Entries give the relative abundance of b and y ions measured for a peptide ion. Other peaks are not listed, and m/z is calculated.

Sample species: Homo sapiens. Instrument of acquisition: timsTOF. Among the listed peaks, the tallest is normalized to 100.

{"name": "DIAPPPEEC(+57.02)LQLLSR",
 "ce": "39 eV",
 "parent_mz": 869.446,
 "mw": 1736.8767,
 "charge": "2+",
 "ions": [[229.1183, 83, "b2"], [300.1554, 59, "b3"], [397.2082, 52, "b4"], [720.3563, 100, "b7"], [1009.4295, 35, "b9"], [1018.5350, 57, "y8"], [1244.6304, 50, "y10"], [1341.6831, 37, "y11"], [1438.7358, 30, "y12"]]}

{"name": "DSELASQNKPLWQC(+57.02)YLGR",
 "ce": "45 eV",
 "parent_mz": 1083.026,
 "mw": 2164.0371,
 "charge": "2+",
 "ions": [[516.2300, 36, "b5"], [731.3206, 61, "b7"], [796.3770, 61, "y6"], [1095.5404, 69, "y8"], [1183.5953, 100, "b11"], [1192.5931, 47, "y9"], [1320.6881, 64, "y10"]]}

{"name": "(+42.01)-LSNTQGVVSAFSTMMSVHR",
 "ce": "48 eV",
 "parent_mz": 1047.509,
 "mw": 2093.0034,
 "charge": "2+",
 "ions": [[312.1779, 100, "y2"], [357.1768, 42, "b3"], [411.2463, 64, "y3"], [458.2245, 92, "b4"], [498.2783, 35, "y4"], [586.2831, 51, "b5"], [629.3188, 39, "y5"], [643.3046, 47, "b6"], [742.3730, 49, "b7"], [760.3593, 31, "y6"], [841.4414, 56, "b8"], [861.4070, 36, "y7"], [928.4734, 59, "b9"], [948.4390, 37, "y8"], [1095.5074, 63, "y9"], [1146.5790, 40, "b11"], [1166.5446, 28, "y10"], [1253.5765, 70, "y11"], [1352.6449, 41, "y12"], [1508.7349, 42, "y14"], [1636.7935, 18, "y15"]]}

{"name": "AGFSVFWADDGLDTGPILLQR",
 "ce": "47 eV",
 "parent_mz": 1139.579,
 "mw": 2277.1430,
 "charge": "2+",
 "ions": [[363.1663, 20, "b4"], [416.2616, 100, "y3"], [462.2347, 48, "b5"], [529.3456, 19, "y4"], [609.3031, 34, "b6"], [739.4825, 31, "y6"], [795.3824, 51, "b7"], [796.5040, 29, "y7"], [866.4196, 41, "b8"], [897.5516, 32, "y8"], [981.4465, 25, "b9"], [1012.5786, 20, "y9"], [1096.4734, 28, "b10"], [1125.6626, 18, "y10"], [1182.6841, 30, "y11"], [1266.5790, 12, "b12"], [1297.7111, 20, "y12"], [1381.6060, 13, "b13"], [1412.7380, 38, "y13"], [1482.6536, 25, "b14"], [1483.7751, 21, "y14"], [1669.8544, 14, "y15"]]}

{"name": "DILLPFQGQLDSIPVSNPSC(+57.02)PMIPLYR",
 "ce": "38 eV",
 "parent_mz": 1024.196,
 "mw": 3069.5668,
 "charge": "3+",
 "ions": [[342.2024, 62, "b3"], [455.2864, 100, "b4"], [548.3191, 84, "y4"], [617.3096, 72, "y10²⁺"], [661.4032, 39, "y5"], [674.3311, 57, "y11²⁺"], [699.4076, 40, "b6"], [717.8470, 61, "y12²⁺"], [792.4437, 27, "y6"], [815.9077, 82, "y14²⁺"], [827.4662, 35, "b7"], [889.4964, 48, "y7"], [1012.5462, 42, "b9"], [1049.5271, 24, "y8"], [1122.5612, 41, "y20²⁺"], [1125.6302, 30, "b10"], [1136.5591, 36, "y9"], [1233.6118, 34, "y10"], [1308.6511, 45, "y23²⁺"], [1327.6892, 22, "b12"], [1365.1931, 66, "y24²⁺"], [1421.7351, 32, "y25²⁺"], [1434.6868, 13, "y12"], [1440.7733, 60, "b13"], [1630.8080, 25, "y14"]]}

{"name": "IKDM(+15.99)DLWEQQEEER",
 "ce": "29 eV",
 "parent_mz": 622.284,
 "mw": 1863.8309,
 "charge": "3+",
 "ions": [[409.6856, 51, "y6²⁺"], [433.2041, 39, "y3"], [524.2444, 69, "b8²⁺"], [562.2467, 64, "y4"], [588.2737, 45, "b9²⁺"], [619.2756, 68, "b5"], [652.3030, 100, "b10²⁺"], [690.3053, 51, "y5"], [732.3597, 47, "b6"], [818.3639, 47, "y6"], [918.4390, 39, "b7"], [947.4065, 20, "y7"], [1246.5698, 28, "y9"]]}

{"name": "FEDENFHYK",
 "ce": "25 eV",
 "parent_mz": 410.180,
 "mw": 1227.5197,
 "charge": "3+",
 "ions": [[310.1761, 100, "y2"], [392.1452, 67, "b3"], [447.2350, 34, "y3"], [476.7116, 85, "y7²⁺"], [594.3035, 73, "y4"], [635.2308, 68, "b5"], [708.3464, 97, "y5"], [837.3890, 17, "y6"], [952.4159, 72, "y7"]]}

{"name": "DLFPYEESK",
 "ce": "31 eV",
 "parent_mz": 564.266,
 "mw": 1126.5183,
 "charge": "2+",
 "ions": [[229.1183, 26, "b2"], [234.1448, 13, "y2"], [363.1874, 6, "y3"], [376.1867, 16, "b3"], [492.2300, 8, "y4"], [655.2933, 10, "y5"], [752.3461, 100, "y6"], [899.4146, 19, "y7"], [981.4200, 4, "b8"]]}

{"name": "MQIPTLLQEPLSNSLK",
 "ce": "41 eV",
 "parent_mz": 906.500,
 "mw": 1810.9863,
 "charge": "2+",
 "ions": [[260.1064, 89, "b2"], [347.2289, 30, "y3"], [373.1904, 100, "b3"], [461.2718, 17, "y4"], [470.2432, 32, "b4"], [548.3038, 57, "y5"], [571.2908, 56, "b5"], [661.3879, 24, "y6"], [684.3749, 73, "b6"], [758.4407, 94, "y7"], [797.4590, 30, "b7"], [887.4833, 47, "y8"], [925.5176, 39, "b8"], [1015.5419, 76, "y9"], [1054.5602, 26, "b9"], [1128.6259, 33, "y10"], [1241.7100, 25, "y11"], [1342.7577, 28, "y12"], [1439.8104, 38, "y13"], [1552.8945, 24, "y14"]]}

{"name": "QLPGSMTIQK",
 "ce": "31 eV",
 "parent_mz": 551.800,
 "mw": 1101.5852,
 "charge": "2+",
 "ions": [[275.1714, 19, "y2"], [388.2554, 14, "y3"], [489.3031, 13, "y4"], [614.2966, 22, "b6"], [620.3436, 10, "y5"], [707.3756, 29, "y6"], [715.3444, 12, "b7"], [764.3971, 16, "y7"], [828.4284, 31, "b8"], [861.4499, 100, "y8"], [974.5339, 11, "y9"]]}

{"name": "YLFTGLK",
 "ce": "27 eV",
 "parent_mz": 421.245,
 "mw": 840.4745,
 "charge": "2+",
 "ions": [[260.1969, 14, "y2"], [317.2183, 30, "y3"], [418.2660, 23, "y4"], [424.2231, 7, "b3"], [565.3344, 100, "y5"], [678.4185, 76, "y6"]]}

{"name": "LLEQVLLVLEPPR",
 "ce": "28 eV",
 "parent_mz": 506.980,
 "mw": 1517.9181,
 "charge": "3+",
 "ions": [[356.2180, 74, "b3"], [369.2245, 69, "y3"], [484.2766, 39, "b4"], [498.2671, 28, "y4"], [583.3450, 32, "b5"], [611.3511, 100, "y5"], [696.4291, 38, "b6"], [710.4196, 35, "y6"], [809.5131, 27, "b7"], [823.5036, 98, "y7"]]}

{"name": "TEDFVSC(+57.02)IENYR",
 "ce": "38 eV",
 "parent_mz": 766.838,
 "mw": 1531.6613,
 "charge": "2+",
 "ions": [[231.0975, 29, "b2"], [346.1245, 78, "b3"], [452.2252, 30, "y3"], [493.1929, 100, "b4"], [581.2678, 25, "y4"], [592.2613, 37, "b5"], [694.3519, 50, "y5"], [854.3825, 25, "y6"], [941.4146, 62, "y7"], [1040.4829, 15, "y8"], [1187.5514, 23, "y9"], [1302.5784, 19, "y10"]]}